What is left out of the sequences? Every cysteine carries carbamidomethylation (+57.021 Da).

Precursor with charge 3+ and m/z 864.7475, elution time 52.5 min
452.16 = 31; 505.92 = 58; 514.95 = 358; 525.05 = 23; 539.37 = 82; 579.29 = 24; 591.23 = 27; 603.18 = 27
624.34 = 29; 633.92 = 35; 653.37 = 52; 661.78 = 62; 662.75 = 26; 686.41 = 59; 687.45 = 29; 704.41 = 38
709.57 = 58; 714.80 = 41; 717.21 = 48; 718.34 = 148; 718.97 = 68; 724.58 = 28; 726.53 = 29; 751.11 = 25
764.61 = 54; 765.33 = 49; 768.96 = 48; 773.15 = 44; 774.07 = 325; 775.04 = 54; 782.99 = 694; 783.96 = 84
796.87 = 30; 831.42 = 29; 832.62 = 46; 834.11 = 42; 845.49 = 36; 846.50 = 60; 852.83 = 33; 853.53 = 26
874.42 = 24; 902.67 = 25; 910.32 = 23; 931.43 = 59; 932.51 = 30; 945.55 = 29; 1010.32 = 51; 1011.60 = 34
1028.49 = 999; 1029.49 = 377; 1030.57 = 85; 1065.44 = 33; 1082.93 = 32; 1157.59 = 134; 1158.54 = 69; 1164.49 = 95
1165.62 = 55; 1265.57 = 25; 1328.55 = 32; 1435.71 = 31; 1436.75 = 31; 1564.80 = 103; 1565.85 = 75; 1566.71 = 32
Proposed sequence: NTDTERQGYVTGLEPGTSFSYNR (99%)
Molecular formula: C110H166N32O41 | Precursor error: +12.3 ppm | Cleavages seen: 9 of 22 | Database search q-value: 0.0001 | Measured neutral mass: 2591.221 Da | Residues the ladder does not order: N1-Q7, G8-Y9, G12-L13, G16-S18, S20-R23
Peak annotations:
539.37 y4
686.41 y5
931.43 y8
1028.49 y9
514.95 y9^2+
1157.59 y10
764.61 y14^2+
845.49 b7
1065.44 b9
1164.49 b10
1265.57 b11
1435.71 b13
718.34 b13^2+
1564.80 b14
782.99 b14^2+
831.42 b15^2+
774.07 b14-H2O^2+
687.45 y5 M+1
932.51 y8 M+1
1029.49 y9 M+1
1158.54 y10 M+1
1165.62 b10 M+1
1436.75 b13 M+1
1565.85 b14 M+1

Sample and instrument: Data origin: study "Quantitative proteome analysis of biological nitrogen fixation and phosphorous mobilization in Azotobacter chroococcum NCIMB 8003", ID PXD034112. Sample conditions: organism: Azotobacter chroococcum; strain: NCIMB 8003; material: cells. Proteolytic enzyme: trypsin. The instrument in this experiment was Orbitrap Fusion; ions were fragmented by CID. Fragment m/z values are accurate only to about 0.5.